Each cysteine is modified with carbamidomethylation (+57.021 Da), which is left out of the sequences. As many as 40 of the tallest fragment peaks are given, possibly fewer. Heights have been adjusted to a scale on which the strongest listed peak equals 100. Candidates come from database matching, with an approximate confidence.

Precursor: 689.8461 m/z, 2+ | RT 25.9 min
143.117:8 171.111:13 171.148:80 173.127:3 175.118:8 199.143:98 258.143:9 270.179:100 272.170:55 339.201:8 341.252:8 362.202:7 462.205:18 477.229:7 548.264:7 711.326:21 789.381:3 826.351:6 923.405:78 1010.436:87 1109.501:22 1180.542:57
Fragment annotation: 362.202 [y3 +NTK]; 477.229 [y4 +D]; 548.264 [y5 +A]; 711.326 [y6 +Y]; 826.351 [y7 +D]; 923.405 [y8 +P]; 462.205 [y8(2+)]; 1010.436 [y9 +S]; 1109.501 [y10 +V]; 1180.542 [y11 +A]; 199.143 [b2 +VV]; 270.179 [b3 +A]; 171.148 [a2]; 143.117 [internal VA-CO]; 171.111 [internal VA]; 258.143 [internal AVS]
Top hit: VVAVSPDYADNTK [99%]
Calculated mass: 1377.6776 Da
Precursor error: +0.0 ppm
Matched intensity: 88%
Neutral mass: 1377.678 Da
Order not shown by the fragments: N11-K13

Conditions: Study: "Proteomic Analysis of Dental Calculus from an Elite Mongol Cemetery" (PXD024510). Protease used: trypsin. Spectra were acquired on Q Exactive.